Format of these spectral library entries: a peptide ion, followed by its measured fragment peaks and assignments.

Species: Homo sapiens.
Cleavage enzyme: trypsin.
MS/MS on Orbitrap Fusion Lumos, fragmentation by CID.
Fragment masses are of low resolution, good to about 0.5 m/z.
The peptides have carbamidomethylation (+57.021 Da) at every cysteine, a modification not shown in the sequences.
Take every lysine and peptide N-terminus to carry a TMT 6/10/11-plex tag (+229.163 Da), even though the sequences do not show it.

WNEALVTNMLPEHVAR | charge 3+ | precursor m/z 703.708
mass=354.72, height=18 = y(6)(2+); mass=376.32, height=28; mass=411.36, height=14 = y(7)(2+); mass=422.25, height=17; mass=447.37, height=14;
mass=451.22, height=14; mass=471.85, height=40; mass=473.44, height=11; mass=482.31, height=29 = y(4); mass=495.83, height=20;
mass=513.43, height=39; mass=522.29, height=19; mass=534.05, height=11 = y(9)(2+); mass=560.34, height=39; mass=570.47, height=25 = b(8)-18(2+);
mass=576.36, height=11; mass=579.45, height=13 = b(8)(2+); mass=584.43, height=12 = y(10)(2+); mass=591.21, height=35; mass=616.95, height=26;
mass=628.29, height=18; mass=629.34, height=12; mass=636.08, height=32 = b(9)-18(2+); mass=644.91, height=100 = b(9)(2+); mass=659.49, height=22 = b(3);
mass=664.89, height=11; mass=672.02, height=45; mass=672.83, height=13; mass=673.74, height=16; mass=677.56, height=34;
mass=679.82, height=86; mass=681.64, height=17; mass=682.90, height=14; mass=683.79, height=44; mass=686.07, height=21;
mass=687.47, height=22; mass=688.61, height=15; mass=691.89, height=45; mass=692.88, height=22; mass=694.98, height=19;
mass=708.42, height=35 = y(6); mass=730.43, height=31 = b(4); mass=738.82, height=16; mass=774.41, height=21; mass=821.57, height=42 = y(7);
mass=822.71, height=11 = y(7) iso1; mass=835.20, height=12; mass=843.53, height=61 = b(5); mass=844.54, height=12 = b(5) iso1; mass=858.65, height=13;
mass=867.37, height=13; mass=877.52, height=31; mass=883.33, height=11 = b(13)(2+); mass=902.75, height=15; mass=942.65, height=37 = b(6);
mass=952.60, height=19 = y(8); mass=955.39, height=21; mass=956.32, height=33; mass=968.20, height=16 = b(15)(2+); mass=977.27, height=13;
mass=990.58, height=15; mass=1066.61, height=14 = y(9); mass=1119.64, height=14; mass=1167.73, height=17 = y(10)
Match confidence: secure

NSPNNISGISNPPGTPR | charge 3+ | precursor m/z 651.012
mass=272.23, height=9 = y(2); mass=312.72, height=22 = y(6)(2+); mass=341.08, height=3; mass=369.89, height=4; mass=373.18, height=2 = y(3);
mass=376.27, height=2; mass=378.73, height=8; mass=421.31, height=3; mass=426.63, height=3; mass=429.13, height=7;
mass=435.24, height=38 = b(6)(2+); mass=441.20, height=3; mass=461.36, height=3; mass=469.87, height=4 = y(9)(2+); mass=478.82, height=15 = b(7)(2+);
mass=489.72, height=5; mass=498.38, height=27 = y(10)(2+) or b(8)-18(2+); mass=507.38, height=10 = b(8)(2+); mass=527.36, height=11 = y(5); mass=533.32, height=5;
mass=541.04, height=2; mass=541.86, height=7 = y(11)(2+); mass=549.90, height=9; mass=554.91, height=6 = b(9)-18(2+); mass=563.89, height=68 = b(9)(2+);
mass=589.73, height=4; mass=598.46, height=11 = y(12)(2+) or b(10)-18(2+); mass=606.35, height=5 = y(6)-18; mass=607.32, height=25 = b(10)(2+) or y(6)-17; mass=618.97, height=6;
mass=624.41, height=100 = y(6); mass=625.38, height=8; mass=629.85, height=5; mass=633.09, height=11; mass=636.13, height=3;
mass=638.04, height=2; mass=639.54, height=35; mass=641.64, height=4; mass=642.37, height=4 = b(4); mass=644.67, height=3;
mass=712.96, height=7; mass=721.41, height=3 = y(7)-17; mass=738.47, height=19 = y(7); mass=739.45, height=2; mass=756.44, height=13 = b(5);
mass=808.46, height=8 = y(8)-17; mass=825.49, height=23 = y(8); mass=826.54, height=4 = y(8) iso1; mass=831.94, height=9; mass=840.55, height=16 = b(15)(2+);
mass=869.49, height=28 = b(6); mass=870.46, height=3 = b(6) iso1; mass=938.59, height=2; mass=956.55, height=8 = b(7); mass=978.60, height=3 = y(10)-17;
mass=995.62, height=5 = y(10); mass=1013.55, height=26 = b(8); mass=1014.55, height=4 = b(8) iso1; mass=1065.54, height=6 = y(11)-17; mass=1082.61, height=13 = y(11);
mass=1126.70, height=4 = b(9); mass=1310.73, height=3 = b(11)-17; mass=1327.74, height=16 = b(11); mass=1328.68, height=2 = b(11) iso1
Match confidence: secure

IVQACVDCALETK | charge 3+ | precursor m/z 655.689
mass=305.87, height=6; mass=351.23, height=4; mass=376.29, height=68 = y(1); mass=377.31, height=4 = y(1) iso1; mass=386.98, height=5;
mass=405.26, height=6; mass=442.36, height=4 = b(2); mass=450.72, height=13 = b(6)(2+); mass=466.76, height=7; mass=472.39, height=5;
mass=476.50, height=4; mass=477.35, height=61 = y(2); mass=508.40, height=10 = b(7)(2+); mass=516.93, height=6; mass=524.29, height=4;
mass=533.39, height=4 = y(7)(2+); mass=542.82, height=16; mass=570.37, height=6 = b(3); mass=577.52, height=5; mass=578.42, height=83;
mass=582.17, height=5; mass=588.39, height=45 = b(8)(2+); mass=589.30, height=8; mass=606.44, height=47 = y(3); mass=610.44, height=14;
mass=614.90, height=10 = b(9)-18(2+); mass=621.28, height=4; mass=623.92, height=53 = b(9)(2+); mass=629.15, height=21; mass=631.73, height=4;
mass=633.01, height=5; mass=634.56, height=11; mass=637.90, height=4; mass=639.34, height=9; mass=641.26, height=9;
mass=643.78, height=65; mass=644.71, height=7; mass=645.64, height=5; mass=646.84, height=15; mass=680.48, height=64 = b(10)(2+);
mass=701.50, height=16 = y(4)-18; mass=710.41, height=4; mass=719.48, height=17 = y(4); mass=744.88, height=54 = b(11)(2+); mass=745.55, height=19;
mass=754.58, height=4; mass=766.55, height=5; mass=767.61, height=4; mass=772.52, height=5 = y(5)-18; mass=773.49, height=7;
mass=778.55, height=7; mass=781.59, height=4; mass=786.49, height=11 = b(12)-18(2+); mass=790.46, height=7 = y(5); mass=795.51, height=100 = b(12)(2+);
mass=801.50, height=7 = b(5); mass=803.60, height=5; mass=900.55, height=14 = b(6); mass=904.21, height=5; mass=1015.61, height=7 = b(7);
mass=1022.55, height=5; mass=1047.52, height=4 = y(7)-18; mass=1175.66, height=5 = b(8); mass=1246.65, height=12 = b(9)
Match confidence: secure

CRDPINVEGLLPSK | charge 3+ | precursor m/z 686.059
mass=230.13, height=2; mass=280.73, height=5 = y(3)(2+); mass=331.29, height=6 = b(3)(2+); mass=376.29, height=11 = y(1); mass=377.34, height=3 = y(1) iso1;
mass=447.34, height=4; mass=463.31, height=5 = y(2); mass=473.34, height=18; mass=489.41, height=2; mass=493.49, height=6 = b(6)(2+);
mass=529.10, height=5; mass=542.58, height=4; mass=543.32, height=2; mass=559.70, height=3; mass=560.40, height=65 = y(3);
mass=561.38, height=28 = y(3) iso1; mass=575.43, height=3; mass=576.45, height=3; mass=584.73, height=2; mass=585.46, height=2;
mass=593.71, height=2; mass=607.66, height=21 = b(8)(2+); mass=608.41, height=2; mass=620.56, height=3; mass=627.57, height=2;
mass=635.84, height=11 = b(9)(2+); mass=636.45, height=19; mass=642.66, height=2; mass=650.74, height=2; mass=654.45, height=2;
mass=656.28, height=7; mass=658.70, height=2; mass=661.43, height=4 = b(3); mass=662.43, height=3; mass=668.43, height=2;
mass=670.25, height=3; mass=671.79, height=2; mass=673.47, height=7 = y(4); mass=674.47, height=8; mass=677.71, height=4;
mass=678.80, height=5; mass=692.35, height=10 = b(10)(2+); mass=692.96, height=27; mass=727.22, height=2; mass=735.28, height=8;
mass=740.68, height=2; mass=741.76, height=5; mass=742.57, height=2; mass=749.42, height=100; mass=841.39, height=17 = b(13)(2+);
mass=843.63, height=5 = y(6); mass=844.66, height=4; mass=847.19, height=5; mass=950.31, height=5; mass=951.43, height=3;
mass=952.17, height=2; mass=973.63, height=2; mass=1043.67, height=2; mass=1214.83, height=2; mass=1216.80, height=2;
mass=1271.71, height=2; mass=1384.79, height=2; mass=1396.91, height=2; mass=1497.92, height=3
Match confidence: secure

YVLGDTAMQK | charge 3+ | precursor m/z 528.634
mass=243.88, height=8 = y(2)-18(2+); mass=252.71, height=8 = y(2)(2+); mass=260.15, height=5; mass=300.87, height=2; mass=309.66, height=5;
mass=318.29, height=32 = y(3)(2+); mass=331.29, height=1; mass=345.17, height=2; mass=353.87, height=6 = y(4)(2+); mass=375.45, height=2;
mass=376.35, height=65 = y(1); mass=377.31, height=4 = y(1) iso1; mass=404.35, height=2 = y(5)(2+); mass=413.52, height=1; mass=425.89, height=2;
mass=430.86, height=10 = b(6)-18(2+); mass=439.80, height=15 = b(6)(2+); mass=440.42, height=2; mass=447.43, height=4; mass=448.62, height=6;
mass=452.33, height=4; mass=453.31, height=3; mass=458.00, height=4; mass=461.49, height=1; mass=463.35, height=2;
mass=466.39, height=100 = b(7)-18(2+); mass=475.37, height=55 = b(7)(2+); mass=486.36, height=2 = y(2)-18; mass=487.37, height=5 = y(2)-17; mass=492.37, height=2 = b(2);
mass=498.82, height=2; mass=503.59, height=3; mass=504.40, height=87 = y(2); mass=505.40, height=8 = y(2) iso1; mass=508.07, height=2;
mass=512.82, height=1; mass=516.93, height=9; mass=522.77, height=3; mass=540.90, height=33 = b(8)(2+); mass=549.39, height=1;
mass=569.48, height=4; mass=575.44, height=3; mass=576.51, height=1; mass=595.84, height=4; mass=604.24, height=1;
mass=605.03, height=20 = b(9)(2+); mass=618.36, height=5 = y(3)-17; mass=635.45, height=32 = y(3); mass=636.40, height=3 = y(3) iso1; mass=686.52, height=4;
mass=688.50, height=2; mass=689.46, height=2; mass=706.48, height=3 = y(4); mass=758.51, height=1; mass=759.46, height=2;
mass=777.55, height=4 = b(5); mass=860.53, height=4 = b(6)-18; mass=878.62, height=9 = b(6); mass=879.57, height=1 = b(6) iso1; mass=931.57, height=4 = b(7)-18;
mass=949.58, height=58 = b(7); mass=950.53, height=10 = b(7) iso1; mass=1024.56, height=1; mass=1080.57, height=6 = b(8)
Match confidence: secure

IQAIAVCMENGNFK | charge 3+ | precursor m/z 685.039
mass=363.80, height=11 = b(5)(2+); mass=376.27, height=60 = y(1); mass=404.78, height=6 = y(5)(2+); mass=413.32, height=27 = b(6)(2+); mass=421.15, height=14;
mass=447.78, height=14; mass=460.62, height=8; mass=469.35, height=6 = y(6)(2+); mass=493.37, height=23 = b(7)(2+); mass=513.43, height=13;
mass=520.20, height=5; mass=523.38, height=42 = y(2); mass=526.31, height=13; mass=535.06, height=21 = y(7)(2+); mass=558.78, height=19 = b(8)(2+);
mass=567.47, height=5; mass=591.40, height=9; mass=597.83, height=7; mass=606.40, height=15; mass=614.79, height=11 = y(8)(2+);
mass=620.43, height=5 = y(3)-17; mass=623.40, height=13 = b(9)(2+); mass=637.43, height=20 = y(3); mass=647.31, height=6; mass=655.53, height=34 = b(4);
mass=664.19, height=10 = y(9)(2+); mass=664.99, height=5; mass=667.32, height=17; mass=668.25, height=7; mass=673.57, height=61;
mass=676.23, height=8; mass=677.53, height=6 = y(4)-17; mass=694.48, height=25 = y(4); mass=695.37, height=5 = y(4) iso1; mass=708.95, height=36 = b(11)(2+);
mass=709.60, height=5; mass=723.15, height=7; mass=726.52, height=37 = b(5); mass=757.41, height=20; mass=758.70, height=10;
mass=765.98, height=10 = b(12)(2+); mass=773.49, height=6; mass=774.47, height=7; mass=791.44, height=12 = y(5)-17; mass=802.34, height=6;
mass=808.51, height=23 = y(5); mass=825.57, height=69 = b(6); mass=826.56, height=10 = b(6) iso1; mass=830.40, height=7; mass=831.00, height=18;
mass=839.54, height=100 = b(13)(2+); mass=886.64, height=6; mass=894.59, height=8; mass=920.56, height=13 = y(6)-17; mass=937.60, height=10 = y(6);
mass=952.24, height=7; mass=953.06, height=6; mass=985.63, height=29 = b(7); mass=986.61, height=5 = b(7) iso1; mass=1051.58, height=7 = y(7)-17;
mass=1068.59, height=6 = y(7); mass=1116.67, height=14 = b(8); mass=1211.55, height=7 = y(8)-17; mass=1245.71, height=6 = b(9)
Match confidence: secure